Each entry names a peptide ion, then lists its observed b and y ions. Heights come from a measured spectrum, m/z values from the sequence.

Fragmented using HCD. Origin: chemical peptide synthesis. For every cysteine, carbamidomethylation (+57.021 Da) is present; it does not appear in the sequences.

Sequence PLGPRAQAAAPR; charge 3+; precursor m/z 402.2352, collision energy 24
m/z: 175.119, i: 0.01, ion: y1+
m/z: 211.144, i: 0.06, ion: b2+
m/z: 261.163, i: 0.01, ion: b5++
m/z: 268.166, i: 0.01, ion: b3+
m/z: 272.172, i: 0.01, ion: y2+
m/z: 343.209, i: 0.01, ion: y3+
m/z: 360.711, i: 0.01, ion: b7++
m/z: 396.230, i: 0.01, ion: b8++
m/z: 414.246, i: 0.02, ion: y4+
m/z: 431.748, i: 0.01, ion: b9++
m/z: 469.270, i: 0.06, ion: y9++
m/z: 485.283, i: 0.02, ion: y5+
m/z: 497.781, i: 1.00, ion: y10++
m/z: 554.323, i: 0.65, ion: y11++
m/z: 592.357, i: 0.01, ion: b6+
m/z: 613.342, i: 0.01, ion: y6+
m/z: 684.379, i: 0.01, ion: y7+
m/z: 720.415, i: 0.01, ion: b7+
m/z: 862.489, i: 0.01, ion: b9+

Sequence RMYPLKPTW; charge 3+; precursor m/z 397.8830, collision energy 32
m/z: 205.097, i: 0.28, ion: y1+
m/z: 288.149, i: 0.64, ion: b2+
m/z: 306.145, i: 0.20, ion: y2+
m/z: 403.198, i: 0.43, ion: y3+
m/z: 451.212, i: 1.00, ion: b3+
m/z: 531.293, i: 0.19, ion: y4+
m/z: 661.349, i: 0.16, ion: b5+
m/z: 789.444, i: 0.15, ion: b6+

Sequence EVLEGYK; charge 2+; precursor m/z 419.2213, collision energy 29
m/z: 147.113, i: 0.59, ion: y1+
m/z: 229.118, i: 0.09, ion: b2+
m/z: 305.166, i: 0.36, ion: y5++
m/z: 310.176, i: 0.11, ion: y2+
m/z: 367.198, i: 0.98, ion: y3+
m/z: 496.240, i: 0.98, ion: y4+
m/z: 609.324, i: 1.00, ion: y5+

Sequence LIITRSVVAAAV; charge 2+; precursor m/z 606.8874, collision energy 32
m/z: 118.086, i: 0.42, ion: y1+
m/z: 189.123, i: 0.96, ion: y2+
m/z: 227.175, i: 0.48, ion: b2+
m/z: 260.160, i: 0.12, ion: y3+
m/z: 331.198, i: 0.06, ion: y4+
m/z: 340.259, i: 0.03, ion: b3+
m/z: 342.724, i: 0.02, ion: b6++
m/z: 392.258, i: 0.10, ion: b7++
m/z: 430.266, i: 0.02, ion: y5+
m/z: 441.307, i: 0.01, ion: b4+
m/z: 441.792, i: 0.24, ion: b8++
m/z: 477.311, i: 0.28, ion: b9++
m/z: 512.829, i: 0.05, ion: b10++
m/z: 597.408, i: 0.06, ion: b5+
m/z: 684.440, i: 0.06, ion: b6+
m/z: 772.468, i: 0.04, ion: y8+
m/z: 783.509, i: 0.34, ion: b7+
m/z: 873.515, i: 0.14, ion: y9+
m/z: 882.577, i: 0.56, ion: b8+
m/z: 953.614, i: 0.78, ion: b9+
m/z: 986.599, i: 0.39, ion: y10+
m/z: 1024.651, i: 1.00, ion: b10+
m/z: 1095.688, i: 0.35, ion: b11+
m/z: 1099.683, i: 0.03, ion: y11+

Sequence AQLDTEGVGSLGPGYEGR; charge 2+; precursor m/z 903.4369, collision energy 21
m/z: 175.119, i: 0.03, ion: y1+
m/z: 200.103, i: 0.26, ion: b2+
m/z: 232.140, i: 0.14, ion: y2+
m/z: 313.187, i: 0.12, ion: b3+
m/z: 361.183, i: 0.14, ion: y3+
m/z: 428.214, i: 0.10, ion: b4+
m/z: 524.246, i: 0.06, ion: y4+
m/z: 529.262, i: 0.10, ion: b5+
m/z: 658.304, i: 0.19, ion: b6+
m/z: 678.321, i: 0.43, ion: y6+
m/z: 689.833, i: 0.02, ion: y14++
m/z: 715.326, i: 0.09, ion: b7+
m/z: 735.342, i: 0.90, ion: y7+
m/z: 803.889, i: 0.23, ion: y16++
m/z: 814.394, i: 0.48, ion: b8+
m/z: 848.426, i: 0.20, ion: y8+
m/z: 871.416, i: 0.10, ion: b9+
m/z: 935.458, i: 0.20, ion: y9+
m/z: 958.448, i: 0.10, ion: b10+
m/z: 992.480, i: 1.00, ion: y10+
m/z: 1071.532, i: 0.18, ion: b11+
m/z: 1091.548, i: 0.09, ion: y11+
m/z: 1128.553, i: 0.16, ion: b12+
m/z: 1148.569, i: 0.39, ion: y12+
m/z: 1277.612, i: 0.13, ion: y13+
m/z: 1282.627, i: 0.03, ion: b14+
m/z: 1378.660, i: 0.15, ion: y14+
m/z: 1445.691, i: 0.04, ion: b15+
m/z: 1493.687, i: 0.15, ion: y15+
m/z: 1574.733, i: 0.06, ion: b16+
m/z: 1606.771, i: 0.11, ion: y16+

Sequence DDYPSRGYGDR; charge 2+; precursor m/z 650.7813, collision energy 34
m/z: 175.119, i: 0.19, ion: y1+
m/z: 231.061, i: 0.02, ion: b2+
m/z: 290.146, i: 0.01, ion: y2+
m/z: 347.167, i: 0.01, ion: y3+
m/z: 362.180, i: 0.01, ion: y6++
m/z: 394.124, i: 0.01, ion: b3+
m/z: 405.696, i: 0.01, ion: y7++
m/z: 454.223, i: 0.06, ion: y8++
m/z: 491.177, i: 0.01, ion: b4+
m/z: 510.231, i: 0.01, ion: y4+
m/z: 535.754, i: 1.00, ion: y9++
m/z: 567.252, i: 0.03, ion: y5+
m/z: 593.268, i: 0.21, ion: y10++
m/z: 734.310, i: 0.01, ion: b6+
m/z: 791.332, i: 0.01, ion: b7+
m/z: 907.438, i: 0.01, ion: y8+
m/z: 954.395, i: 0.01, ion: b8+
m/z: 1011.417, i: 0.01, ion: b9+
m/z: 1126.444, i: 0.03, ion: b10+

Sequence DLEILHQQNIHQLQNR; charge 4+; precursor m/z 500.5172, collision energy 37
m/z: 175.119, i: 0.21, ion: y1+
m/z: 229.118, i: 0.33, ion: b2+
m/z: 289.162, i: 0.11, ion: y2+
m/z: 358.161, i: 0.10, ion: b3+
m/z: 361.198, i: 0.03, ion: b6++
m/z: 398.215, i: 0.37, ion: y6++
m/z: 417.220, i: 0.30, ion: y3+
m/z: 454.757, i: 0.03, ion: y7++
m/z: 472.580, i: 0.57, ion: y11+++
m/z: 510.275, i: 0.16, ion: y12+++
m/z: 511.778, i: 0.04, ion: y8++
m/z: 530.305, i: 0.68, ion: y4+
m/z: 547.969, i: 0.05, ion: y13+++
m/z: 575.807, i: 0.06, ion: y9++
m/z: 590.983, i: 0.04, ion: y14+++
m/z: 639.837, i: 0.20, ion: y10++
m/z: 658.363, i: 1.00, ion: y5+
m/z: 708.366, i: 0.43, ion: y11++
m/z: 764.908, i: 0.09, ion: y12++
m/z: 795.422, i: 0.67, ion: y6+
m/z: 908.506, i: 0.09, ion: y7+
m/z: 1022.549, i: 0.15, ion: y8+
m/z: 1150.608, i: 0.14, ion: y9+
m/z: 1278.666, i: 0.08, ion: y10+

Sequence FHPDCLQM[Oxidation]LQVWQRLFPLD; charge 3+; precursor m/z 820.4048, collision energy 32
m/z: 247.129, i: 0.16, ion: y2+
m/z: 285.135, i: 0.85, ion: b2+
m/z: 344.182, i: 1.00, ion: y3+
m/z: 449.697, i: 0.12, ion: b7++
m/z: 491.250, i: 0.12, ion: y4+
m/z: 523.215, i: 0.29, ion: b8++
m/z: 579.757, i: 0.03, ion: b9++
m/z: 643.786, i: 0.07, ion: b10++
m/z: 657.245, i: 0.03, ion: b5+
m/z: 693.321, i: 0.04, ion: b11++
m/z: 760.435, i: 0.09, ion: y6+
m/z: 770.329, i: 0.10, ion: b6+
m/z: 786.360, i: 0.10, ion: b12++
m/z: 888.494, i: 0.10, ion: y7+
m/z: 898.388, i: 0.21, ion: b7+
m/z: 928.440, i: 0.19, ion: b14++
m/z: 984.982, i: 0.30, ion: b15++
m/z: 1045.423, i: 0.16, ion: b8+
m/z: 1058.516, i: 0.42, ion: b16++
m/z: 1074.573, i: 0.38, ion: y8+
m/z: 1158.507, i: 0.05, ion: b9+
m/z: 1173.641, i: 0.21, ion: y9+
m/z: 1286.566, i: 0.08, ion: b10+
m/z: 1301.700, i: 0.09, ion: y10+
m/z: 1385.634, i: 0.03, ion: b11+

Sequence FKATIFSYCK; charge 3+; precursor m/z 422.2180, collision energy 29
m/z: 147.113, i: 0.08, ion: y1+
m/z: 276.171, i: 0.10, ion: b2+
m/z: 279.123, i: 0.04, ion: y4++
m/z: 307.143, i: 0.69, ion: y2+
m/z: 347.208, i: 0.05, ion: b3+
m/z: 352.657, i: 0.05, ion: y5++
m/z: 448.255, i: 0.19, ion: b4+
m/z: 470.207, i: 0.34, ion: y3+
m/z: 557.239, i: 1.00, ion: y4+
m/z: 561.340, i: 0.22, ion: b5+
m/z: 704.307, i: 0.34, ion: y5+
m/z: 708.408, i: 0.01, ion: b6+